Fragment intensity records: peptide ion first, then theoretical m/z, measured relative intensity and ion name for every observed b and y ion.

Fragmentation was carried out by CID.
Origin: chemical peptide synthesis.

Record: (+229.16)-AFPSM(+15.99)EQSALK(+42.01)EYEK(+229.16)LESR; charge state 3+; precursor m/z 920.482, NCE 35
262.151 6 y2
301.207 26 b1
391.194 7 y3
431.271 29 y5 2+
448.276 66 b2
495.793 6 y6 2+
504.278 9 y4
545.328 1 b3
577.324 29 y7 2+
632.361 6 b4
641.846 9 y8 2+
726.898 18 y9 2+
739.382 2 b11 2+
779.396 10 b5
783.440 10 y10 2+
803.903 3 b12 2+
818.959 17 y11 2+
861.536 21 y5
862.475 21 y12 2+
885.435 18 b13 2+
908.439 17 b6
926.504 9 y13 2+
949.956 2 b14 2+
990.578 12 y6
991.026 21 y14 2+
1036.497 7 b7
1064.543 5 y15 2+
1108.059 7 y16 2+
1123.529 4 b8
1128.585 15 b15 2+
1153.641 25 y7
1156.586 74 y17 2+
1185.127 9 b16 2+
1194.566 10 b9
1230.120 53 y18 2+
1249.648 100 b17 2+
1282.684 28 y8
1293.164 17 b18 2+
1307.650 10 b10
1452.790 10 y9
1477.756 4 b11
1565.874 8 y10
1606.798 6 b12
1636.911 4 y11
1723.943 1 y12
1852.001 2 y13
1898.904 2 b14

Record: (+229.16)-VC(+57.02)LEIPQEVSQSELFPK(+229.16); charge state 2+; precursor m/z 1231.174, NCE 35
376.276 6 y1
473.328 53 y2
489.269 14 b2
602.353 13 b3
620.397 15 y3
731.396 100 b4
733.481 11 y4
844.480 98 b5
862.524 4 y5
865.980 2 y13 2+
930.501 1 y14 2+
941.533 2 b6
949.556 10 y6
1069.591 6 b7
1077.614 4 y7
1164.646 19 y8
1198.634 20 b8
1263.715 7 y9
1297.702 17 b9
1384.734 4 b10
1392.757 5 y10
1512.793 6 b11
1520.816 2 y11
1599.825 8 b12
1617.869 98 y12
1728.868 9 b13
1730.953 11 y13
1841.952 16 b14
1859.995 3 y14
1973.079 4 y15
1989.020 31 b15

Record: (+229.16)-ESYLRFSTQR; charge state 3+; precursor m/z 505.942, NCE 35
175.119 20 y1
303.178 6 y2
319.666 3 y5 2+
359.213 18 b1
397.717 5 y6 2+
404.225 12 y3
439.750 55 b5 2+
446.245 18 b2
454.259 6 y7 2+
491.257 100 y4
513.284 5 b6 2+
535.791 5 y8 2+
556.801 23 b7 2+
579.307 62 y9 2+
607.324 43 b8 2+
609.308 60 b3
638.326 71 y5
671.354 89 b9 2+
722.392 22 b4

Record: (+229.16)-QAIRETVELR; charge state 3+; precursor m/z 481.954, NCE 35
175.119 5 y1
288.203 37 y2
349.729 3 b4 2+
358.229 2 b1
414.250 2 b5 2+
417.246 2 y3
429.266 4 b2
464.774 3 b6 2+
514.309 5 b7 2+
516.314 2 y4
542.350 3 b3
543.817 2 y9 2+
578.830 100 b8 2+
617.362 3 y5
635.372 10 b9 2+
746.404 3 y6

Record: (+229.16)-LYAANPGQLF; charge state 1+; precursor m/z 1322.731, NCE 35
506.318 15 b2
561.303 6 y5
577.355 21 b3
648.392 28 b4
675.346 2 y6
762.435 100 b5
859.488 5 b6
916.509 8 b7
980.484 3 y9
1044.568 54 b8
1157.652 65 b9